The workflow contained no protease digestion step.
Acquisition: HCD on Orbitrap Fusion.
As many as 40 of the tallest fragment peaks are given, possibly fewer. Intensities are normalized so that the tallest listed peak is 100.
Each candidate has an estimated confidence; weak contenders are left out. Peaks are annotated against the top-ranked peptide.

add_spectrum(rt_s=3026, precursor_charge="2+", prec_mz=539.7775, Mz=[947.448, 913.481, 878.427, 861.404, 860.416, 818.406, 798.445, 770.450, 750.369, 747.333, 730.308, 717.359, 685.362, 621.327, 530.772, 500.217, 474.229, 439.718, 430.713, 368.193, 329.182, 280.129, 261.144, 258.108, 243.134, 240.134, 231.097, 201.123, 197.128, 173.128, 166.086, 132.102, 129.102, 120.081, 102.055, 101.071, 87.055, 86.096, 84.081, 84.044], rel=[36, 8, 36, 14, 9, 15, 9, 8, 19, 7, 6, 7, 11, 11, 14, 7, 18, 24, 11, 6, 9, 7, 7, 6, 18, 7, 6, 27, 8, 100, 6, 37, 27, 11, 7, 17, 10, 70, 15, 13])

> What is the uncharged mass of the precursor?
A neutral mass of 1077.540 Da follows from (m/z − 1.00728) × 2.

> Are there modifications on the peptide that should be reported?
No.

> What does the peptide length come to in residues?
Number of residues: 9.

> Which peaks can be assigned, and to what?
imm. E-H2O (84.044) | imm. K-NH3 (84.081) | imm. L/I (86.096) | imm. Q (101.071) | imm. E (102.055) | y1 (132.102) | a2 (173.128) | b2 (201.123) | int TE (231.097) | y2-H2O (243.134) | int QE (258.108) | y2 (261.144) | b3 (329.182) | y7-H2O++ (430.713) | y7++ (439.718) | b8++ (474.229) | precursor-H2O++ (530.772) | y5 (621.327) | b6 (717.359) | y6 (750.369) | b7 (818.406) | y7-H2O (860.416) | y7-NH3 (861.404) | y7 (878.427) | b8 (947.448)

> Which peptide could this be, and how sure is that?
SLQEKMTEI
Confidence in the match: high, 99%
Also possible: none

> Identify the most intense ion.
You are looking at a2 at m/z 173.128, which corresponds to the first 2 residues (SL), charge 1+, minus CO.

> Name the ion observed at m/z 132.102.
m/z: 132.102 | Ion: y1 | Description: the last residue (I), charge 1+

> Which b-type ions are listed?
b2, b3, b6, b7 and b8.